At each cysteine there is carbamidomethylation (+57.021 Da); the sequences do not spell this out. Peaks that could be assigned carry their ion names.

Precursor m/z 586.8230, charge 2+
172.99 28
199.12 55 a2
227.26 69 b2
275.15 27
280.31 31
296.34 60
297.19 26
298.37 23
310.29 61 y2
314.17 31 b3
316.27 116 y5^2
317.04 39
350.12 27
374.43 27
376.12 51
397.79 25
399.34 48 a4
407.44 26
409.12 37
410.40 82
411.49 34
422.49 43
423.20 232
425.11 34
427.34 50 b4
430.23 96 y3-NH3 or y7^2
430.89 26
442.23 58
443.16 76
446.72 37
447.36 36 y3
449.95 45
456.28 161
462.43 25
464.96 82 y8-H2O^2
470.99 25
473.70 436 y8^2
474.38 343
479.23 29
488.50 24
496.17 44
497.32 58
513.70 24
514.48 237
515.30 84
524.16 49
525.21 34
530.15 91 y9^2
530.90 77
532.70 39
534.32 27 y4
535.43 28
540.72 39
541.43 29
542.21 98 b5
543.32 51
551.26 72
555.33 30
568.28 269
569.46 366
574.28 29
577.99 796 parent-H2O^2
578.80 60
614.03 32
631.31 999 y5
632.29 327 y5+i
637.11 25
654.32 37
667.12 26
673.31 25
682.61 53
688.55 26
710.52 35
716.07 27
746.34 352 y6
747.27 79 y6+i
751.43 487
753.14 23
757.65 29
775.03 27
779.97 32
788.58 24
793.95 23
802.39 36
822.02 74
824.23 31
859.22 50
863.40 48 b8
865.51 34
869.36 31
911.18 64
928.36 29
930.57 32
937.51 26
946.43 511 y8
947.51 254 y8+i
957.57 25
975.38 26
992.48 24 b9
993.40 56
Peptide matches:
- LLSLDPSHER[Label:13C(6)] 0.99
PTMs: a heavy SILAC label on R10
Formula: C44[13C]6H83N15O17
Theoretical neutral mass: 1171.6293 Da
Precursor error: +1.9 ppm
Intensity explained: 50%
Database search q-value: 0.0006
Species: Mus musculus
Precursor neutral mass: 1171.631 Da
Residues whose order the peaks leave open: none

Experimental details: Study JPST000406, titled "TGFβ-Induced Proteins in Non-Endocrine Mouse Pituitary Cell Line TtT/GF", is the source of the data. The sample analysed here came from Mus musculus. The sample: strain: TtT/GF; material: cultured cells; silac mix: vehicle (light) and TGFβ (heavy); fraction: fraction 9. For digestion, trypsin was used. MS/MS acquired on LTQ Orbitrap. Fragment tolerance: 0.5 m/z.